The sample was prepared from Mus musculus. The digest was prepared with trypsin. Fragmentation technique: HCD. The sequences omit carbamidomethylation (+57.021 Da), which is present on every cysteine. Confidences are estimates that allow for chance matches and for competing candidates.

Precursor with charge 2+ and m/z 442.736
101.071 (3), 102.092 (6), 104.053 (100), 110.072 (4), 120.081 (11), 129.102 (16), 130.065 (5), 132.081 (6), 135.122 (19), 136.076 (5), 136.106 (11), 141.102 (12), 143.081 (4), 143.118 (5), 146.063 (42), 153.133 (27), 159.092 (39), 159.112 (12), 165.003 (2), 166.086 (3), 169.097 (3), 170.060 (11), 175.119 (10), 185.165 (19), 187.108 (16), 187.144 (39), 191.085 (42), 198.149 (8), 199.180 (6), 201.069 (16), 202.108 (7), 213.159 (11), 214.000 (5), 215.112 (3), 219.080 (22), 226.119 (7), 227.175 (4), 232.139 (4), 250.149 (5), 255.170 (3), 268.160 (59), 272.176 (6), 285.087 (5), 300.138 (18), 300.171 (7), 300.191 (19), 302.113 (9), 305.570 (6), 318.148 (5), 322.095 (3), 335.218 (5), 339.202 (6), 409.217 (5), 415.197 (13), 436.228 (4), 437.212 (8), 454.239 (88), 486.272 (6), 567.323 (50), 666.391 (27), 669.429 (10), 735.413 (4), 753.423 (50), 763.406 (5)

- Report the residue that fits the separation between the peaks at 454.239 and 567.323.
  Observed difference: 113.084. Matching residue: leucine or isoleucine (L/I). Residue mass: 113.084.

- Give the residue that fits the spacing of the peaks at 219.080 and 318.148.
  The spacing of 99.068 matches valine (V), whose residue mass is 99.068.

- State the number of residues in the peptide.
  The peptide is 7 residues long.

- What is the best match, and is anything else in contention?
  MSVIWDK[Label:13C(6)] (confident)

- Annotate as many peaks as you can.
  153.133 -> y1 | 268.160 -> y2 | 454.239 -> y3 | 567.323 -> y4 | 666.391 -> y5 | 753.423 -> y6 | 219.080 -> b2 | 318.148 -> b3 | 135.122 -> y1-H2O | 136.106 -> y1-NH3 | 250.149 -> y2-H2O | 436.228 -> y3-H2O | 437.212 -> y3-NH3 | 735.413 -> y6-H2O | 201.069 -> b2-H2O | 300.138 -> b3-H2O | 191.085 -> a2 | 159.112 -> internal-SV-CO | 169.097 -> internal-SV-H2O | 185.165 -> internal-VI-CO | 187.108 -> internal-SV | 213.159 -> internal-VI | 272.176 -> internal-IW-CO | 300.171 -> internal-IW | 300.191 -> internal-SVI | 302.113 -> internal-WD | 415.197 -> internal-IWD | 486.272 -> internal-SVIW | 104.053 -> M immonium | 159.092 -> W immonium

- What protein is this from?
  Dihydropyrimidinase-related protein 2 (Dpysl2, O08553), residues 362 to 368 (shared; other genes: 1).

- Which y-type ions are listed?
  y1, y2, y3, y4, y5 and y6.

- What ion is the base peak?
  The ion at m/z 104.053 is M immonium, corresponding to the immonium ion of methionine.

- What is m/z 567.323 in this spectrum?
  The ion at m/z 567.323 is y4, corresponding to the last 4 residues (IWDK), charge 1+.